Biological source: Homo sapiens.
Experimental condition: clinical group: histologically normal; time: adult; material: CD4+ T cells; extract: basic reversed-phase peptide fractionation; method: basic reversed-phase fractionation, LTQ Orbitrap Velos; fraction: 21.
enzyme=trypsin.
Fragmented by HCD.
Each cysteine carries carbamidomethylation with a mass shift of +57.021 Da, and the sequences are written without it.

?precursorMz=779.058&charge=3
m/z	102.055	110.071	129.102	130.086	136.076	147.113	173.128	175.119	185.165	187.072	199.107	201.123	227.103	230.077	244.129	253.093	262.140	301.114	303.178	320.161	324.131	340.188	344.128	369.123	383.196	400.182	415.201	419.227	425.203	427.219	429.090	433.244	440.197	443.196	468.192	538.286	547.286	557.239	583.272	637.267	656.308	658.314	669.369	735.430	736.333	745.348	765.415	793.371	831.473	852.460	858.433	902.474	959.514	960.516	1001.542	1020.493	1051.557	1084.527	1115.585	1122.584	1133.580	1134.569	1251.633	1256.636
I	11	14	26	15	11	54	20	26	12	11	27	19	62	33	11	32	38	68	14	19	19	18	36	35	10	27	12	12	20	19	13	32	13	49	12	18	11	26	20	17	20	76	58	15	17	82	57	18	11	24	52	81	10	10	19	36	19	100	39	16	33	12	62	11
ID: [Carbamyl]-GEAVLRPGLDAEPELSPEEQR
How sure: very high
Modifications: carbamylation on the N-terminus
Elemental formula: C98H159N29O37
Calculated monoisotopic mass: 2334.1452 Da
Matched intensity: 38%
From protein: Protein cholesin (CHLSN, Q9BRJ6)
Residues the ladder does not order: G1-E2, L5-R6, P7-D10, P13-E14, P17-E19
Peak annotations: {"102.055": "imm E", "175.119": "y1", "230.077": "b2", "301.114": "b3", "303.178": "y2", "340.188": "internal PEL", "400.182": "b4", "427.219": "internal PELS", "583.272": "internal PGLDAE", "658.314": "y5", "669.369": "b6", "745.348": "y6", "858.433": "y7", "1051.557": "b10", "1084.527": "y9", "1122.584": "b11", "1251.633": "b12"}